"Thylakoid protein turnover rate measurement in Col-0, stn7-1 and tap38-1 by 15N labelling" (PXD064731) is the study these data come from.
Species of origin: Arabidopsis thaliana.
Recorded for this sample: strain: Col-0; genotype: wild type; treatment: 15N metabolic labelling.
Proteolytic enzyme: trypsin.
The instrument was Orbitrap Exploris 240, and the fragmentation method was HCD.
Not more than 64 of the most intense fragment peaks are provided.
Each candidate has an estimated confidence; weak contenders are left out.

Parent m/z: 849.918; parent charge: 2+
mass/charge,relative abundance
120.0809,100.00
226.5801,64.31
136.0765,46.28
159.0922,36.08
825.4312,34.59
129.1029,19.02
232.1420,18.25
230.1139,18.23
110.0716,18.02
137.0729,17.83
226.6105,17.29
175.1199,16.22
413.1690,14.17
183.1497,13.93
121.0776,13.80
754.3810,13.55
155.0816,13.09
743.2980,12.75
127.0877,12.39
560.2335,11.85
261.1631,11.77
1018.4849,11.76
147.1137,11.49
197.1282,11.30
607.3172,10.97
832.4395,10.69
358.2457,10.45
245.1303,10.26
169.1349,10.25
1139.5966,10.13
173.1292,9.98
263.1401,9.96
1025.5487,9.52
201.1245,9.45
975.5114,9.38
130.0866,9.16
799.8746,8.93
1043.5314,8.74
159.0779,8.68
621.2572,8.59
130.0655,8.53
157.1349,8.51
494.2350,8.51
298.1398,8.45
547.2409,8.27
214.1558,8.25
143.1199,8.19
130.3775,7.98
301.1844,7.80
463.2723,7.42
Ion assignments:
175.1199: y1 +R
232.1420: y2 +G
494.2350: y4 +FD
607.3172: y5 +L
754.3810: y6 +F
825.4312: y7 +A
1025.5487: y9 +SI
1139.5966: y10 +N
298.1398: b3 +[Gln->pyro-Glu]-QSV
413.1690: b4 +D
560.2335: b5 +F
743.2980: b7-H2O
120.0809: imm(F)
Shortlist:
* [Gln->pyro-Glu]-QSVDFNSIAFLFDGR - 99%
Modifications: cyclisation to pyroglutamate on the N-terminus | Explained intensity: 34% | Species: Arabidopsis thaliana | Measured neutral mass: 1697.821 Da